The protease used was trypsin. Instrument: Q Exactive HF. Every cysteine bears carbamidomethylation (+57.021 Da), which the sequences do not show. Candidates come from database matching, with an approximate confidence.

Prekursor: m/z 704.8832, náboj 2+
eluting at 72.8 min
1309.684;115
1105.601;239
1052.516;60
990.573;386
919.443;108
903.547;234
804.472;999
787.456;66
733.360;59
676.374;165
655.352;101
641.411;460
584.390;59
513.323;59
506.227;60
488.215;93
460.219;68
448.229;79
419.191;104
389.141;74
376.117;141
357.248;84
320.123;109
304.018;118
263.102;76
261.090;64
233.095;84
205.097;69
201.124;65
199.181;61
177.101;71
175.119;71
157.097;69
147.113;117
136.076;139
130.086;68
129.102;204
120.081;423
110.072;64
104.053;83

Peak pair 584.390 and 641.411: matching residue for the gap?
Peak-to-peak difference 57.021; matches glycine (G), residue mass 57.021.

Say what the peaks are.
immonium F: 120.081
a2: 129.102
y1-NH3: 130.086
immonium Y: 136.076
y1: 147.113
b2: 157.097
int. GF-CO: 177.101
int. GF: 205.097
int. FD: 263.102
int. GFD: 320.123
y3: 357.248
b4: 419.191
int. YGAR: 448.229
b5-H2O: 488.215
b5: 506.227
y5: 584.390
y6: 641.411
y12²⁺: 655.352
y7-NH3: 787.456
y7: 804.472
y8: 903.547
y9: 990.573
b10: 1052.516
y10: 1105.601
y12: 1309.684

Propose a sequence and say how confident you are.
VGFDSVYGARPLK
ID confidence: almost certain
Alternatives: none close

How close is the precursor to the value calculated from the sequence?
Theory gives m/z 704.8828; the error is then +0.6 ppm.

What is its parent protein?
Chaperone protein ClpB (clpA, A0AAI8MLV8), residues 805 to 817.

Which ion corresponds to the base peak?
m/z 804.472 is labelled y7, which refers to the last 7 residues (YGARPLK), charge 1+.